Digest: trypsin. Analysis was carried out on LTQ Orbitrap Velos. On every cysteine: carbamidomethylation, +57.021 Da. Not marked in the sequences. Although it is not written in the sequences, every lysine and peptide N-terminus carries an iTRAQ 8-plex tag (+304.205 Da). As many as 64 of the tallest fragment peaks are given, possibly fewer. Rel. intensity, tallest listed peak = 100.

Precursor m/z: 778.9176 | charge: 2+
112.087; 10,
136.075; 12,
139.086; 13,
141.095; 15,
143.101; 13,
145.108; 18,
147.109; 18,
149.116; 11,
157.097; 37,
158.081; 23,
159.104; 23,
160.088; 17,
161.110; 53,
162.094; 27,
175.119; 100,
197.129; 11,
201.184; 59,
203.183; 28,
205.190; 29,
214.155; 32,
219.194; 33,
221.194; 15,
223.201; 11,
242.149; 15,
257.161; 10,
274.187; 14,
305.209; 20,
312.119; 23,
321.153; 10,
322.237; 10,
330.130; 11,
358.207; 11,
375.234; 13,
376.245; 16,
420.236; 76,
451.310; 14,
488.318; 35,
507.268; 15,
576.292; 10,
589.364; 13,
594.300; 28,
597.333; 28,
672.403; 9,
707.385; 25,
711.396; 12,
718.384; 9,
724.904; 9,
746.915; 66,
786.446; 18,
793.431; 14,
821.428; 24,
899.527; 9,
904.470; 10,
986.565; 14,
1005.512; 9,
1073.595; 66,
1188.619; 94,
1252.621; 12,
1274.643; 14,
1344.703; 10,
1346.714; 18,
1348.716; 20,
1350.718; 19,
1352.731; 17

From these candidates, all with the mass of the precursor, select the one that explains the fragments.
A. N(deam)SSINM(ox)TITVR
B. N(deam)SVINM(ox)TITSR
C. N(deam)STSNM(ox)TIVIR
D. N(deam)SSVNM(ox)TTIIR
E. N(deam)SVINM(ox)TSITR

Result: A, N(deam)SSINM(ox)TITVR. Looking at matched b and y ions, we get 10 for A, 3 for B, 3 for C, 4 for D and 3 for E.

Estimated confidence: very high
Annotation:
y1 175.119
b1 420.236
y10-CH4SO 1073.595
precursor-CH4SO 2+ 746.915
y4 488.318
b3 594.300
b4 707.385
b5 821.428
cleaved tag 305.209
y7-CH4SO 786.446
b2 507.268
y9-CH4SO 986.565
a5 793.431
y2 274.187
y3 375.234
y5 589.364
y3-NH3 358.207
y2-NH3 257.161
b3-H2O 576.292
Imm-R-NH3 112.087
b6-CH4SO 904.470
y8-CH4SO 899.527
y6-H2O 718.384
b7-CH4SO 1005.512
y6-CH4SO 672.403